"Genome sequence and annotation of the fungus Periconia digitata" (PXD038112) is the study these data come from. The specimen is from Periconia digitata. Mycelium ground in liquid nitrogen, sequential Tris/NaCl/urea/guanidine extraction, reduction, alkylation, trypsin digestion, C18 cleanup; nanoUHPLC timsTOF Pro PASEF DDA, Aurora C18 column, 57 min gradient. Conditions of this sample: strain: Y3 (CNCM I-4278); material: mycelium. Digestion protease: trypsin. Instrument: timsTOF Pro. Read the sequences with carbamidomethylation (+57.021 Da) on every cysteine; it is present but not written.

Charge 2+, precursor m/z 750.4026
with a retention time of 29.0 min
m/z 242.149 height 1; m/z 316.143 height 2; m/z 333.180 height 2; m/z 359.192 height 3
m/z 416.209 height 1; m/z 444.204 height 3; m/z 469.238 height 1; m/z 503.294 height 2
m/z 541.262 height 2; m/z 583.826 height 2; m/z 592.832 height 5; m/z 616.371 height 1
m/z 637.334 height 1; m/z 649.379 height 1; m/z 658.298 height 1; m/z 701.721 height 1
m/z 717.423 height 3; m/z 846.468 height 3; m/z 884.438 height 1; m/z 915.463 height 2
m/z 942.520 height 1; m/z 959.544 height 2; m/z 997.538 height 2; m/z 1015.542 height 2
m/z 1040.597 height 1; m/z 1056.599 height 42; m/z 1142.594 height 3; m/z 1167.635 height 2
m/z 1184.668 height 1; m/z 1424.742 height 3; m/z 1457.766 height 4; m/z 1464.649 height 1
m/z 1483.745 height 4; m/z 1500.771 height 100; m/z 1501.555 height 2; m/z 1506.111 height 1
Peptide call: SDLQPIETIQTVR (0.99)
Explained intensity: 35%; Bond coverage: 8 of 12; Protein match: DNA-directed RNA polymerase subunit (PDIGIT_LOCUS12907, A0A9W4UQ05); Location: 988-1000; Protein's organism: Periconia digitata
Interpreted peaks:
- y4, 503.29
- y5, 616.37
- y6, 717.42
- y7, 846.47
- y8, 959.54
- y9, 1056.60
- y10, 1184.67
- y10++, 592.83
- y11++, 649.38
- b4, 444.20
- b5, 541.26
- b8, 884.44
- b9, 997.54
- y8-NH3, 942.52
- y10-NH3, 1167.64
- y10-H2O++, 583.83